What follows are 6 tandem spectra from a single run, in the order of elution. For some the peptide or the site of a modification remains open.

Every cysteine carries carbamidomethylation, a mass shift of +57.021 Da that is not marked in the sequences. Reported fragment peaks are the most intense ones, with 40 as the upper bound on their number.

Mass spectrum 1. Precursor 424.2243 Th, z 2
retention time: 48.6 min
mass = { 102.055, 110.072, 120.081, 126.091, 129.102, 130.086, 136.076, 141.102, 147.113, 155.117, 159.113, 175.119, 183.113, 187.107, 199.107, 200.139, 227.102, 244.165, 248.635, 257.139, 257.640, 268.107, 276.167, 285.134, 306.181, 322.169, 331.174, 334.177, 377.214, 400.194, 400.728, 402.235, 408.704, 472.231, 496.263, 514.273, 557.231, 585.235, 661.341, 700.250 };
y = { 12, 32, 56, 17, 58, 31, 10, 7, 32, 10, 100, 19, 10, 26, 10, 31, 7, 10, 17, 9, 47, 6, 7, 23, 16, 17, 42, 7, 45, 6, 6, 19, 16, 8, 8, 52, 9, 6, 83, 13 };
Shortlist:
  SVFHTTR, probability 0.98
Modified residues: none | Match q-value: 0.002 | From protein: NADH dehydrogenase [ubiquinone] 1 alpha subcomplex subunit 13 (Ndufa13, Q9ERS2)
Peak assignments:
110.072: immonium H
120.081: immonium F
159.113: a2
175.119: y1
187.107: b2
248.635: y4-H2O++
257.139: internal-FH-CO
257.640: y4++
276.167: y2
285.134: internal-FH
306.181: a3
322.169: y5-H2O++
331.174: y5++
334.177: b3
377.214: y3
496.263: y4-H2O
514.273: y4
661.341: y5

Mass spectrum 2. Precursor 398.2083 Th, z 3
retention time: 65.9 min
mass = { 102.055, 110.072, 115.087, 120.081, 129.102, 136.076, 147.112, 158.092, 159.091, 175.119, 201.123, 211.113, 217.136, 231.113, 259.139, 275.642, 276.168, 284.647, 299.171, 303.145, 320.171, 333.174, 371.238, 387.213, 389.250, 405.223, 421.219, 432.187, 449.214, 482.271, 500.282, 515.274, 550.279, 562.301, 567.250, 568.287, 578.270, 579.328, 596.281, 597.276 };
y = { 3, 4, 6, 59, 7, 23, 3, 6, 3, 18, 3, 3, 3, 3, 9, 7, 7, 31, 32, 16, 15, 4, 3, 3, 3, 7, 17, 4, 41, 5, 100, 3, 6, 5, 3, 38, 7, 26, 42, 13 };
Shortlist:
  YREFPQ(-nh3)LTR, probability 0.75
Peak assignments:
102.055: immonium E
120.081: immonium F
136.076: immonium Y
158.092: y1-NH3
175.119: y1
259.139: y2-NH3
276.168: y2
299.171: y5++
303.145: b2-NH3
320.171: b2
371.238: y3-H2O
389.250: y3
421.219: a3
432.187: b3-NH3
449.214: b3
482.271: y4-H2O
500.282: y4
515.274: y8++
568.287: a4
578.270: b4-H2O
579.328: y5-H2O
596.281: b4

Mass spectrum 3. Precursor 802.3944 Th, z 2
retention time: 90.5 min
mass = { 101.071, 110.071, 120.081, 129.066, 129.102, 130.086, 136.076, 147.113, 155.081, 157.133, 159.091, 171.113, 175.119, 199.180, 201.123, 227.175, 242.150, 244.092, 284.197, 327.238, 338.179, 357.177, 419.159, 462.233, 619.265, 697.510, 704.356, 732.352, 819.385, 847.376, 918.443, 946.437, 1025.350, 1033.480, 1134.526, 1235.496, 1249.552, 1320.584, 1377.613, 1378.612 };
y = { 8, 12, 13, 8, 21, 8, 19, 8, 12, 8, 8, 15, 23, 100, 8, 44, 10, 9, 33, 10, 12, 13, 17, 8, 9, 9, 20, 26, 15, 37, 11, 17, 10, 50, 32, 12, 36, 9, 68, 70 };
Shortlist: unknown

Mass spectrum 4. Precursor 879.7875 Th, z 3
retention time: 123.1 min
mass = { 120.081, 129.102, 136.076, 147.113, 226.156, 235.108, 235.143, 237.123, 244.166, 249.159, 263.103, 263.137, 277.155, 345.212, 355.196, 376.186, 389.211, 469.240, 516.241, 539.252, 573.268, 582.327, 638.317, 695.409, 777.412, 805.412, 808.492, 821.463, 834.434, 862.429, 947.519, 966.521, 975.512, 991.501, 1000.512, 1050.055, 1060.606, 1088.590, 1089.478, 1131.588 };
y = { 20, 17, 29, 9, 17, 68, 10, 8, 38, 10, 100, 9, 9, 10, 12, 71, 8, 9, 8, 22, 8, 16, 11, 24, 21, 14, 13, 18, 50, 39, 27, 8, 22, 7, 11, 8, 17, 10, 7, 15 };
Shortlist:
  DFIYVS(fo)QDPKDQLLLGPTYATPK, probability 0.85
Modified residues: formylation on S6 | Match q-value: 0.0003 | From protein: Trifunctional enzyme subunit beta, mitochondrial (Hadhb, Q99JY0)
Peak assignments:
120.081: immonium F
129.102: y1-H2O
136.076: immonium Y
147.113: y1
226.156: y2-H2O
235.108: a2
235.143: internal-YV-CO
244.166: y2
249.159: internal-IY-CO
263.103: b2
263.137: internal-YV
277.155: internal-IY
345.212: y3
376.186: b3
389.211: y7++
469.240: internal-QDPK
539.252: b4
582.327: internal-PKDQL
638.317: b5
695.409: internal-PKDQLL
777.412: y7
821.463: y15++
834.434: y8
947.519: y9
1000.512: y18++
1050.055: y19++
1060.606: y10
1131.588: y20++

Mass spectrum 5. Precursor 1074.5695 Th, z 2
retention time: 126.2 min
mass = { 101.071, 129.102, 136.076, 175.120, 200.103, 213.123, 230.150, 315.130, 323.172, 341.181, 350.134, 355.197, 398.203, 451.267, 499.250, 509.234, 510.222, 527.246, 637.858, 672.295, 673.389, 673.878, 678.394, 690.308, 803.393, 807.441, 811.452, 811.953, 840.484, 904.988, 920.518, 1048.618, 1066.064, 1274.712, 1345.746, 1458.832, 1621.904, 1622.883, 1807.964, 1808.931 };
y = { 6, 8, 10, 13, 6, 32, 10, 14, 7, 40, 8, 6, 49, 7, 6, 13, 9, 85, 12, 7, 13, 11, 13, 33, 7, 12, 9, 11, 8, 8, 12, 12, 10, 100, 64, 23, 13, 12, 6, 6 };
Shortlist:
  (fo)-LAQGEYIAPEKIENIYLR, probability 0.90
Modified residues: formylation on the N-terminus | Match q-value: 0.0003 | From protein: Long-chain-fatty-acid--CoA ligase 1 (Acsl1, P41216)
Peak assignments:
101.071: immonium Q
136.076: immonium Y
175.120: y1
200.103: internal-AQ
213.123: b2
315.130: internal-QGE
323.172: b3-H2O
341.181: b3
350.134: internal-GEY
355.197: internal-PEK
398.203: b4
451.267: y3
499.250: a5
509.234: b5-H2O
510.222: b5-NH3
527.246: b5
637.858: y10++
672.295: b6-H2O
678.394: y5
690.308: b6
803.393: b7
807.441: y6
811.452: y13++
811.953: y13++ isotope
920.518: y7
1048.618: y8
1066.064: precursor-NH3++
1274.712: y10
1345.746: y11
1458.832: y12
1621.904: y13
1807.964: y15

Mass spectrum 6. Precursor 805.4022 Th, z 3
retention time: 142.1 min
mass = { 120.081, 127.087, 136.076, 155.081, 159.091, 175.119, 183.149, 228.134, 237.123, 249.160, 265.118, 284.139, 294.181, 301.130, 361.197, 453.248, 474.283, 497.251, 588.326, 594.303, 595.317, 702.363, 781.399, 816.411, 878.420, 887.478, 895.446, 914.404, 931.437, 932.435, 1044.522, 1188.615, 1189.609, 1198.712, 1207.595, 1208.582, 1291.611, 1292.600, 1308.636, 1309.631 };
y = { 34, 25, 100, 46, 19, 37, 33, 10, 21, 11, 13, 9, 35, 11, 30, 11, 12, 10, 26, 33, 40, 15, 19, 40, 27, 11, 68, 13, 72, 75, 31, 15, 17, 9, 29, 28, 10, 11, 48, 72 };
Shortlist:
  GPFPPVWN(deam)PITYLDNNNLWR, probability 0.40
Peak assignments:
120.081: immonium F
127.087: a2
136.076: immonium Y
155.081: b2
159.091: immonium W
175.119: y1
228.134: internal-NL
237.123: internal-TY-CO
265.118: internal-TY
284.139: b3-H2O
294.181: internal-PPV
361.197: y2
474.283: y3
588.326: y4
595.317: b6
702.363: y5
781.399: b7
816.411: y6
878.420: b8-H2O
914.404: y7-NH3
931.437: y7
932.435: y7 isotope
1044.522: y8
1189.609: b11-H2O
1207.595: b11
1291.611: y10-NH3
1308.636: y10
1309.631: y10 isotope

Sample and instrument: The sample originates from Mus musculus. Conditions of this sample: genotype: wild type; material: heart; extract: integral membrane fraction (carbonate-extracted); time: adult. Protein cleavage by trypsin.